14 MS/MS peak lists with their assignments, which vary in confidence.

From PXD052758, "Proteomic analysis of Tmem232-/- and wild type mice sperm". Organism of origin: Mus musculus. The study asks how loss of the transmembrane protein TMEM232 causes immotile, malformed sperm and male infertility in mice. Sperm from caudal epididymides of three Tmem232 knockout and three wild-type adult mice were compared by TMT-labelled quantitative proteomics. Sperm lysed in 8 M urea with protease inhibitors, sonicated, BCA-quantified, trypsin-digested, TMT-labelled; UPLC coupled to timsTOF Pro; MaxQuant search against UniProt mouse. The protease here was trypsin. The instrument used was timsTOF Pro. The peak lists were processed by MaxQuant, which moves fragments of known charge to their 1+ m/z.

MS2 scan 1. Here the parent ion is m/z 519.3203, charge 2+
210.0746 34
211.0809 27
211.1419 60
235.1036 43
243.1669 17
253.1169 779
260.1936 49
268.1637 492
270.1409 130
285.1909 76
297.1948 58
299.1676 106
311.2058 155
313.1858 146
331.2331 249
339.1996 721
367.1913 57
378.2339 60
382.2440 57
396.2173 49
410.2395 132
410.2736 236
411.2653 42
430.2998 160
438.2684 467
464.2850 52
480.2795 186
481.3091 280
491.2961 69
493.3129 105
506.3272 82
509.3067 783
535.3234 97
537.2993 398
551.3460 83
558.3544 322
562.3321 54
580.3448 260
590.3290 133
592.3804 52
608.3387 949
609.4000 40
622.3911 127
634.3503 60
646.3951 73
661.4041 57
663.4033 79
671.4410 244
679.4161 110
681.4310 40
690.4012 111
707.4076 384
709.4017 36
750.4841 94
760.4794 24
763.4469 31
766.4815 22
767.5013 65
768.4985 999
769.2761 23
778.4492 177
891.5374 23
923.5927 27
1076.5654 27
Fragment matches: int PL at 211.1419 | y2-NH3 at 243.1669 | b2-NH3 at 253.1169 | y2 at 260.1936 | int PLG at 268.1637 | b2 at 270.1409 | int GAVA at 299.1676 | y3 at 331.2331 | a3 at 339.1996 | b3 at 367.1913 | y4 at 430.2998 | int PLGAV at 438.2684 | b4 at 480.2795 | a5 at 509.3067 | b5 at 537.2993 | y6 at 558.3544 | a6 at 580.3448 | b6-H2O at 590.3290 | b6 at 608.3387 | y7 at 671.4410 | b7 at 707.4076 | y8 at 768.4985 | b8 at 778.4492 | b9 at 891.5374
Match: (+26)-DKPLGAVALK
How sure: 0.90
Next best: none
Share of listed intensity explained: 73%; From protein: Maltose/maltodextrin-binding periplasmic protein (malE, P0AEX9)

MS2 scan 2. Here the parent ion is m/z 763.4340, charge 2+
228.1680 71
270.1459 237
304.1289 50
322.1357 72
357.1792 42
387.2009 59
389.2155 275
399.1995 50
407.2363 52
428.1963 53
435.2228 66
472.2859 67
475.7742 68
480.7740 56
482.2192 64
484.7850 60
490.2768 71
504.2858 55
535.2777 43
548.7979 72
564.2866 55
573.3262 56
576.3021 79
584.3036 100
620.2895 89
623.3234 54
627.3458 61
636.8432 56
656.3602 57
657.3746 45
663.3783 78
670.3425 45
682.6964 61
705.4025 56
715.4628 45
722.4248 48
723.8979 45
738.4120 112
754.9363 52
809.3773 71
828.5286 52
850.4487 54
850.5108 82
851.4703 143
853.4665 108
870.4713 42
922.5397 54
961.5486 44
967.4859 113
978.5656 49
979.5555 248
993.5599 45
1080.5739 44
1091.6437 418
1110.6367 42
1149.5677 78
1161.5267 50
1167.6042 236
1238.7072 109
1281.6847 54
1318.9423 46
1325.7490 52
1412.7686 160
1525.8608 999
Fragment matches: b3-H2O at 270.1459 | b4 at 435.2228 | y10-H2O^2 at 480.7740 | y5-H2O at 535.2777 | y13^2 at 663.3783 | y8 at 850.5108 | y10-NH3 at 961.5486 | y10 at 978.5656 | y11 at 1091.6437 | b12 at 1167.6042 | y12 at 1238.7072 | y13 at 1325.7490 | y14 at 1412.7686 | precursor at 1525.8608
Match: LSSFIGAIAIGDLVK with a sodium ion in place of a proton (+21.982 Da); the site is not settled
How sure: 0.90
Next best: none
From protein: T-complex protein 1 subunit beta (Cct2, P80314)

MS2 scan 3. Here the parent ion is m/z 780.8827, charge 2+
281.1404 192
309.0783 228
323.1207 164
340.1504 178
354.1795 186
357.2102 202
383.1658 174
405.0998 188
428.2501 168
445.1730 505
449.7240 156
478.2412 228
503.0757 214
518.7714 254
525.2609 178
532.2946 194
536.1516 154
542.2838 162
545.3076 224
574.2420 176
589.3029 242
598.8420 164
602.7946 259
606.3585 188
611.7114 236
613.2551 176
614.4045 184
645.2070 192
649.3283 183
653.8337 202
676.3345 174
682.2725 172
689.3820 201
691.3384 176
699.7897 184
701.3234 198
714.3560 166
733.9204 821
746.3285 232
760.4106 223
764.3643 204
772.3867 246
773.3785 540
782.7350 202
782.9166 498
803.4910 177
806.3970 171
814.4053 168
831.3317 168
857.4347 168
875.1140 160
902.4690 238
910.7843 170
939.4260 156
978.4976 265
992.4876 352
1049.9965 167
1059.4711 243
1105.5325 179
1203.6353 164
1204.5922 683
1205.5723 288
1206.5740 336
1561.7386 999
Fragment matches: b3-NH3 at 340.1504 | y3-H2O at 357.2102 | y11^2 at 602.7946 | y7 at 689.3820 | y8 at 760.4106 | y9 at 978.4976 | y11 at 1204.5922
Match: NLEPEW(diox)AAAATEVK
How sure: 0.40
Next best: another sequence or form (0.60)

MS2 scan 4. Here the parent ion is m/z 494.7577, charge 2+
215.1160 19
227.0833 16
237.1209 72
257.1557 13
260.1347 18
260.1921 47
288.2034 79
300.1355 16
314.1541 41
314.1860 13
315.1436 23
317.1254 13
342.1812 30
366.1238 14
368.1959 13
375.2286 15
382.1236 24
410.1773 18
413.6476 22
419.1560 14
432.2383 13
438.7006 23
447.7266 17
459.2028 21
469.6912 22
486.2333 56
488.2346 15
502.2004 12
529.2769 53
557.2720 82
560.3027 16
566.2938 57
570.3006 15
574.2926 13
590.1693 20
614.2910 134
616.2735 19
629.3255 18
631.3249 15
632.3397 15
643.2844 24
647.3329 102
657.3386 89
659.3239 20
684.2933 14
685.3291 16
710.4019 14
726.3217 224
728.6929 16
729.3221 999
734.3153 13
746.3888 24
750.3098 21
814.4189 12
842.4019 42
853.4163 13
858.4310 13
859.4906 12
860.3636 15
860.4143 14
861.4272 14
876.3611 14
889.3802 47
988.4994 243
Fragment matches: nothing assigned
Match: unassigned

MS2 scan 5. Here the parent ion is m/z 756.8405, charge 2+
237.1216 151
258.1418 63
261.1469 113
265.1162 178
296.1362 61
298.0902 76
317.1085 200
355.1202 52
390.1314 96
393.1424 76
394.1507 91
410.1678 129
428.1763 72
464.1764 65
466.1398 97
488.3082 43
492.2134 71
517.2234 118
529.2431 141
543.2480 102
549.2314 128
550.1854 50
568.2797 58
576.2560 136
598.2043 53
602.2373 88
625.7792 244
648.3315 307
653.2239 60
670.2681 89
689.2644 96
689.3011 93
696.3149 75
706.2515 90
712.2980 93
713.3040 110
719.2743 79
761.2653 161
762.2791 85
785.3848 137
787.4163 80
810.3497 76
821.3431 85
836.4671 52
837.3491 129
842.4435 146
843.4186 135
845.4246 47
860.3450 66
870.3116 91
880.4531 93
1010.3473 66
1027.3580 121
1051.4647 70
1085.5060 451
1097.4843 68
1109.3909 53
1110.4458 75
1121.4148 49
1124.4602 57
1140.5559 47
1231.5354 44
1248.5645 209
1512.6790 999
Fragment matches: a2 at 237.1216 | y2-H2O at 258.1418 | b2 at 265.1162 | b3-H2O at 410.1678 | b3 at 428.1763 | int YNEG at 464.1764 | y4 at 488.3082 | y9^2 at 543.2480 | y5 at 648.3315 | y6 at 785.3848 | y9 at 1085.5060 | b9 at 1124.4602 | y10-NH3 at 1231.5354 | y10 at 1248.5645
Match: TYYNEGHC(cam)VLEK
How sure: 0.99
Next best: none
Share of listed intensity explained: 27%; From protein: Epididymal-specific lipocalin-5 (Lcn5, A2AJB7)

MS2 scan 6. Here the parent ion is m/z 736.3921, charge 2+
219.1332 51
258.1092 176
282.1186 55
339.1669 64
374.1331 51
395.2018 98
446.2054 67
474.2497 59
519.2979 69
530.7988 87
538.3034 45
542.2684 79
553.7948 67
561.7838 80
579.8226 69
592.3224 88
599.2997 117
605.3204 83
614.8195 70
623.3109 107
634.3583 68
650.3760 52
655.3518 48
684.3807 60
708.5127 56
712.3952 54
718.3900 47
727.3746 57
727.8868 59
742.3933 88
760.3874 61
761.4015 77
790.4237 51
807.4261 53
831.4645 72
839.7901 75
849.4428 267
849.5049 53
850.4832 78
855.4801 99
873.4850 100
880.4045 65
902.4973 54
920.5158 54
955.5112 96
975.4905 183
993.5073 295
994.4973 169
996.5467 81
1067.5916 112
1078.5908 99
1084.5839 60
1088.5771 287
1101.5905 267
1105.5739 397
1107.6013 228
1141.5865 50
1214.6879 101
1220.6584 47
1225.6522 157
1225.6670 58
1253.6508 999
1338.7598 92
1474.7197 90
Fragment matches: y2 at 219.1332 | b3 at 258.1092 | int HGS at 282.1186 | int LHGS at 395.2018 | b11^2 at 553.7948 | b6 at 599.2997 | y6-H2O at 605.3204 | y12-H2O^2 at 634.3583 | b7 at 712.3952 | precursor-H2O^2 at 727.3746 | precursor-NH3^2 at 727.8868 | y7-H2O at 742.3933 | y7 at 760.3874 | b8 at 849.4428 | y8-H2O at 855.4801 | y8 at 873.4850 | b10-H2O at 975.4905 | b10 at 993.5073 | b11-H2O at 1088.5771 | y10 at 1101.5905 | y11 at 1214.6879 | a12 at 1225.6522 | b12 at 1253.6508
Match: GEALDLLHGSLFLS
How sure: 0.99
Next best: none
Share of listed intensity explained: 53%; From protein: L-lactate dehydrogenase C chain (Ldhc, P00342)

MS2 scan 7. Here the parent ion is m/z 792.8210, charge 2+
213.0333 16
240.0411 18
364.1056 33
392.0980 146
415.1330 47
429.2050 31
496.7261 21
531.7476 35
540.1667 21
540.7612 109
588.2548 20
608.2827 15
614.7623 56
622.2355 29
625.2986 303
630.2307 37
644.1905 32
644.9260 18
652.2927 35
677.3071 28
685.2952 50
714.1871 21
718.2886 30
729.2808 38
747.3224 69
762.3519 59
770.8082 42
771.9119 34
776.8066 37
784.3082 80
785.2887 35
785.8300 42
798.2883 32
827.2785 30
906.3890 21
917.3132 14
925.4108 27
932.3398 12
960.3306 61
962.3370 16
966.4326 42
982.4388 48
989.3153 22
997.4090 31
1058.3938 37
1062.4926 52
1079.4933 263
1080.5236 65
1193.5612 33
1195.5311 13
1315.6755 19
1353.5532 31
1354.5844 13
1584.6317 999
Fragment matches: a3 at 364.1056 | b3 at 392.0980 | y9-NH3^2 at 531.7476 | y10-H2O^2 at 588.2548 | y5-NH3 at 608.2827 | y5 at 625.2986 | y6 at 762.3519 | precursor-NH3^2 at 784.3082 | y7 at 925.4108 | a8 at 932.3398 | b8 at 960.3306 | y8 at 982.4388 | y9 at 1079.4933 | y11 at 1353.5532
Match: C(cam)AC(cam)NPGYHPTHDR
How sure: 0.99
Next best: none
Share of listed intensity explained: 33%; From protein: Fibrillin-1 (Fbn1, Q61554)

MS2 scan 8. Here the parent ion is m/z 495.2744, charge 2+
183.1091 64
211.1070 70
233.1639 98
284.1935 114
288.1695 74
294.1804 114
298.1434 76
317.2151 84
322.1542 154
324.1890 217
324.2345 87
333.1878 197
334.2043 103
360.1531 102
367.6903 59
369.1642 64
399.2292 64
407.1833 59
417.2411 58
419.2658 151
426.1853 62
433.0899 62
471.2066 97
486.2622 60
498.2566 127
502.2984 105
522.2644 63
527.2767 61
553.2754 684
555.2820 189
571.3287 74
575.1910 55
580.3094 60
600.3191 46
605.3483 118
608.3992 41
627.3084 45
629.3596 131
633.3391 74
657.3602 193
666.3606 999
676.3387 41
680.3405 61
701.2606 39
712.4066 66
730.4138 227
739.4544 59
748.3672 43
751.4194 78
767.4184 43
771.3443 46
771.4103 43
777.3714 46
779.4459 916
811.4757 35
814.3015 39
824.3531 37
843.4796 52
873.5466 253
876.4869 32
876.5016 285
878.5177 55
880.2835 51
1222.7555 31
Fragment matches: a2 at 183.1091 | b2 at 211.1070 | b3 at 324.1890 | y2 at 333.1878 | b4-H2O at 419.2658 | precursor-H2O^2 at 486.2622 | y4 at 553.2754 | b6 at 657.3602 | y5 at 666.3606 | y6 at 779.4459 | y7 at 876.5016
Match: (+26)-SPILGYWK
How sure: 0.85
Next best: another sequence or form (0.15)
Share of listed intensity explained: 48%; From protein: Glutathione S-transferase class-mu 26 kDa isozyme (P08515)

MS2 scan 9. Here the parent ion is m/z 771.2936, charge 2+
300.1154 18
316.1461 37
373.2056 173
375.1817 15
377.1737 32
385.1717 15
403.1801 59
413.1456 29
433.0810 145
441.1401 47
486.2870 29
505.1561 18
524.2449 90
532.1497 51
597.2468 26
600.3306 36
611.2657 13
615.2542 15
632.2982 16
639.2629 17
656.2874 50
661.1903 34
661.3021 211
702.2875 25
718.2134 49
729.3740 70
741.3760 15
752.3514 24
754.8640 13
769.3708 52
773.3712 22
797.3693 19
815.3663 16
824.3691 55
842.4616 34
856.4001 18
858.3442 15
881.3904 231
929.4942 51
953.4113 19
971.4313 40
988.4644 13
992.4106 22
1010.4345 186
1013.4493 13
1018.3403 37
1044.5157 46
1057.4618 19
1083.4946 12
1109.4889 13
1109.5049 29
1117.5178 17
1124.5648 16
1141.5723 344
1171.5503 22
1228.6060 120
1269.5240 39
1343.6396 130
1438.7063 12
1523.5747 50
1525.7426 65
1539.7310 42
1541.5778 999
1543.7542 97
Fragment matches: y3 at 377.1737 | b3 at 433.0810 | y4 at 524.2449 | b4 at 532.1497 | b5 at 661.1903 | y5 at 661.3021 | b6 at 718.2134 | y6 at 824.3691 | y7 at 881.3904 | y8-H2O at 992.4106 | y8 at 1010.4345 | b8 at 1018.3403 | y9 at 1109.5049 | y10 at 1269.5240 | precursor at 1541.5778
Match: C(pyrocam)EC(cam)VEGYHFSDR
How sure: 0.75
Next best: another sequence or form (0.25)

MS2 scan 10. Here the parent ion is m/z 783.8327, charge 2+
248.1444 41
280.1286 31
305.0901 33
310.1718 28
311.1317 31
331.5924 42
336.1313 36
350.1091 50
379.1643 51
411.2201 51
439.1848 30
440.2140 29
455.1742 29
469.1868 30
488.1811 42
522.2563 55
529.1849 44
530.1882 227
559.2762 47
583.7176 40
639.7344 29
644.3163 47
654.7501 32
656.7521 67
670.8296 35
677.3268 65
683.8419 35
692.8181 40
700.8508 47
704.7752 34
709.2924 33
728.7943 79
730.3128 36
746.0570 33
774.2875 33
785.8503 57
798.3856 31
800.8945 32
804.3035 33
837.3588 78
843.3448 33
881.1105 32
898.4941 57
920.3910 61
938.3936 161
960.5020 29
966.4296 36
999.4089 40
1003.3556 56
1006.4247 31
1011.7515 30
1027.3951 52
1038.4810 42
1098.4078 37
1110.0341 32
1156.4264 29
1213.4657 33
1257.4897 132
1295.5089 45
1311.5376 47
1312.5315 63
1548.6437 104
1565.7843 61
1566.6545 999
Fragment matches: y2 at 310.1718 | y3 at 411.2201 | y4-H2O at 522.2563 | b4 at 530.1882 | y5 at 677.3268 | b6 at 730.3128 | y6 at 837.3588 | y7-H2O at 920.3910 | y7 at 938.3936 | b8 at 1027.3951 | b9 at 1156.4264 | b10 at 1257.4897 | y10-NH3 at 1295.5089 | y10 at 1312.5315 | precursor at 1566.6545
Match: (+26)-IDC(cam)DVTC(cam)HETYK
How sure: 0.90
Next best: none
Share of listed intensity explained: 51%; From protein: Kunitz-type protease inhibitor 4 (Spint4, Q9D263)

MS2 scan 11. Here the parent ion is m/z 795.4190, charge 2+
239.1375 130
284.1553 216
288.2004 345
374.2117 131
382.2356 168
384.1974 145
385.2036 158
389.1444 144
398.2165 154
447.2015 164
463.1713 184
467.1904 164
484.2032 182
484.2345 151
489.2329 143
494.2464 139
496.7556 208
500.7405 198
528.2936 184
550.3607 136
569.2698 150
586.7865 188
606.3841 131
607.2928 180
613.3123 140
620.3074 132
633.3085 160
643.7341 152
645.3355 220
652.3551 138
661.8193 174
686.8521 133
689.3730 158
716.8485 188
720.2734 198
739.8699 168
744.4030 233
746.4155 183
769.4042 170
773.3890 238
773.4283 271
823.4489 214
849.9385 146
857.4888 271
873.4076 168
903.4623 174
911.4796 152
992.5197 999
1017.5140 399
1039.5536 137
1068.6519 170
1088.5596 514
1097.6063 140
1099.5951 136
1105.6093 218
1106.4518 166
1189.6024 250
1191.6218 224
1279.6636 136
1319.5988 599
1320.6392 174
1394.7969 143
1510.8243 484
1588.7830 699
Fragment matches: y2 at 288.2004 | y10-NH3^2 at 586.7865 | y5 at 645.3355 | y12-NH3^2 at 686.8521 | y6 at 744.4030 | y7 at 857.4888 | y8 at 1017.5140 | y9 at 1088.5596 | y10 at 1189.6024
Match: VTSLTAC(cam)LVNQN(deam)LR
How sure: 0.70
Next best: VTSLTAC(cam)LVN(deam)QNLR (0.20); VTSLTAC(cam)LVNQ(deam)NLR (0.05)
From protein: Thy-1 membrane glycoprotein (Thy1, P01831)

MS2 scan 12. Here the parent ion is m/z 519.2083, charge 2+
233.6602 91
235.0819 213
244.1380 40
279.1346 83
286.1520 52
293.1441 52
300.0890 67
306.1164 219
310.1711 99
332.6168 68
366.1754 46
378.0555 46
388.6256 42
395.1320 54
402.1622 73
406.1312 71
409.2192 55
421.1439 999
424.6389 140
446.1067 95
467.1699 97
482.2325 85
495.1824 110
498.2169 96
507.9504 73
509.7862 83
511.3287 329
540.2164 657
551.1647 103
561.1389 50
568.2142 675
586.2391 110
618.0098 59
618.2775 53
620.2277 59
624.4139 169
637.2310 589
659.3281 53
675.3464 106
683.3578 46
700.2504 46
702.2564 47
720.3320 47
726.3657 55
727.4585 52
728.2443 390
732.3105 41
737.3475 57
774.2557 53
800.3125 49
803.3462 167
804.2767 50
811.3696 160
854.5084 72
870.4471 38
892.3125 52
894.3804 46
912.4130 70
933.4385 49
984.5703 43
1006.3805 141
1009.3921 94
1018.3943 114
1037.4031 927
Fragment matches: b2 at 235.0819 | y2-NH3 at 293.1441 | b3 at 306.1164 | y2 at 310.1711 | b4 at 421.1439 | a5 at 540.2164 | b5 at 568.2142 | a6 at 700.2504 | b6 at 728.2443 | y5 at 732.3105 | y6 at 803.3462
Match: HN(-nh3)ADFC(cam)YK
How sure: 0.40
Next best: another sequence or form (0.60)

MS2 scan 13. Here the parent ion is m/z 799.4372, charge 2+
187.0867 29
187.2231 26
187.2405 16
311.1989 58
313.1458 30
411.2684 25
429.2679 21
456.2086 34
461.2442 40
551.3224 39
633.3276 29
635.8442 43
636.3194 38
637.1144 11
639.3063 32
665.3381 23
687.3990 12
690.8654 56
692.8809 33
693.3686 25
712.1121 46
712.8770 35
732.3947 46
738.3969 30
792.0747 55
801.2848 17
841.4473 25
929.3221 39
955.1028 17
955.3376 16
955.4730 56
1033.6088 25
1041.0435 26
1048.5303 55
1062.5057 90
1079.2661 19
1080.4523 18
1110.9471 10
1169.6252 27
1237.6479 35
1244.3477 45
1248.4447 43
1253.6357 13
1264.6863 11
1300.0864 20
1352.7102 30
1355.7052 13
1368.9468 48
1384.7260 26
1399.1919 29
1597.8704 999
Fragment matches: b4-H2O at 411.2684 | b4 at 429.2679 | y9 at 955.4730 | y11 at 1169.6252 | b12 at 1237.6479 | y12-NH3 at 1253.6357 | b13 at 1352.7102 | precursor at 1597.8704
Match: TILTLTGVSSLEDVK plus a sodium ion in place of a proton (+21.982 Da), site not determined
How sure: 0.25
Next best: another sequence or form (0.75)

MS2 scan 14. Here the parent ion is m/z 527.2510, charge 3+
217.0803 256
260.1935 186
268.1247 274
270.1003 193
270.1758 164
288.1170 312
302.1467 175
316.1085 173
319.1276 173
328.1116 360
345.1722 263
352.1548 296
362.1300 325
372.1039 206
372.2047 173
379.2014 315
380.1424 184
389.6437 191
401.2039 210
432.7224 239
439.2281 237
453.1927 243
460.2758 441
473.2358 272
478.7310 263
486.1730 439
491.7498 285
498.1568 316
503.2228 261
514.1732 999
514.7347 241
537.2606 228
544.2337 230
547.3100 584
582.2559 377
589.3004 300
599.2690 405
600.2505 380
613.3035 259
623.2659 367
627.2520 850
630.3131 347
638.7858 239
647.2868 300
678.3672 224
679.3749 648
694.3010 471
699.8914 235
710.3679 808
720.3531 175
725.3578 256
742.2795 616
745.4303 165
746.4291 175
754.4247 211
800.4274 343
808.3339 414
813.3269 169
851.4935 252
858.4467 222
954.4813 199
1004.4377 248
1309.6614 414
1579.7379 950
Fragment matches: y2 at 260.1935 | b3 at 288.1170 | int YSE-H2O at 362.1300 | int YSE at 380.1424 | y4 at 460.2758 | b5 at 514.1732 | y5 at 547.3100 | y10^2 at 589.3004 | b6 at 627.2520 | y6 at 710.3679 | b7 at 742.2795 | precursor at 1579.7379
Match: GTEDE(-h2o)LDKYSEALK
How sure: 0.45
Next best: GTEDELD(-h2o)KYSEALK (0.20); GT(-h2o)EDELDKYSEALK (0.10); GTED(-h2o)ELDKYSEALK (0.05); another sequence or form (0.20)